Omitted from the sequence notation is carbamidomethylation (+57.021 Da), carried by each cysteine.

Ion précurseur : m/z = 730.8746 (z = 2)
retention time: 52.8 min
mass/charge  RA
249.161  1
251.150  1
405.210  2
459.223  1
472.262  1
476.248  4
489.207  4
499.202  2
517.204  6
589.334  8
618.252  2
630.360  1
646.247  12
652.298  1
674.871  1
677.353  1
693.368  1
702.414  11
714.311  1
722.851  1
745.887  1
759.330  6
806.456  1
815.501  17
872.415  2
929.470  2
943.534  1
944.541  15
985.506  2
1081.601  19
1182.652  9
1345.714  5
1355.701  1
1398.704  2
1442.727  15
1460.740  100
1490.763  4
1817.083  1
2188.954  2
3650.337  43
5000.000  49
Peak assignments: precursor 1460.74, y9 1081.60, y7 815.50, y8 944.54, b5 646.25, y6 702.41, y10 1182.65, y5 589.33, b6 759.33, b4 517.20, y11 1345.71, y4 476.25, a4 489.21, b7 872.42, a5 618.25, b8 985.51, y3 405.21, y4-NH3 459.22
Proposed sequence: DYTHEILIATER - possible; alternatively DYTHELLIATER - possible
These differ only by I and L, which have the same mass.
Observed mass: 1459.735 Da

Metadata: Source organism: Adineta vaga. Conditions of this sample: material: whole animal soluble protein extract. enzyme=trypsin. The instrument was timsTOF Pro.